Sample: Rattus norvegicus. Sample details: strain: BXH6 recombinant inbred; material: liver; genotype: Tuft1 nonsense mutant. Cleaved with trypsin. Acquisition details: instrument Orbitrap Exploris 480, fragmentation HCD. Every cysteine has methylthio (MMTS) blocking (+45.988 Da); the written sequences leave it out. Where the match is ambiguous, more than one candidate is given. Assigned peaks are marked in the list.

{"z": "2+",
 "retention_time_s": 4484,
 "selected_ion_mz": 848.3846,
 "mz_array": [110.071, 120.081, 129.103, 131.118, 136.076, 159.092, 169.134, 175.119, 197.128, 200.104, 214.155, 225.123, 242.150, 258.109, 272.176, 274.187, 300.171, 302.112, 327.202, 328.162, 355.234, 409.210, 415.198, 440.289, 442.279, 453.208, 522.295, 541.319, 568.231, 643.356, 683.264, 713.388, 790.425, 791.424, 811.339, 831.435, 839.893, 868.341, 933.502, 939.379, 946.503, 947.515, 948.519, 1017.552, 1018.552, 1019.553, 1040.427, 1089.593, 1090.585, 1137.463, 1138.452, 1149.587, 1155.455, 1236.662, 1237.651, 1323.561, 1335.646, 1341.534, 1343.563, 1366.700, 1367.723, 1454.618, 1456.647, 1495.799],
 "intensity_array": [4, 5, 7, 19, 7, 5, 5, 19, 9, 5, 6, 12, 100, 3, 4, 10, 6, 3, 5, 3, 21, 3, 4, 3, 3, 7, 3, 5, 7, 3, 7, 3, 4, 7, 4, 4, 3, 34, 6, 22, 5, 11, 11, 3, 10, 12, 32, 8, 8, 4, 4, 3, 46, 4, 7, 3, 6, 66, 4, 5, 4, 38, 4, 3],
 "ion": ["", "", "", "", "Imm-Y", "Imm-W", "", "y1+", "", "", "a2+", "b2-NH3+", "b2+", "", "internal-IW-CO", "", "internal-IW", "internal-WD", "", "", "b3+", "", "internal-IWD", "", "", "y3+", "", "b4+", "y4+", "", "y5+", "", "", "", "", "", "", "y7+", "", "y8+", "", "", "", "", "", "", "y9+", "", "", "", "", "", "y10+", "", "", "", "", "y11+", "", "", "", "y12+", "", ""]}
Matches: {"LQIWDTAGQDDYDR": 0.99}
Modified residues: none
Mass error: +0.6 ppm
Order taken from the database: L1-Q2, G8-Q9, Y12-D13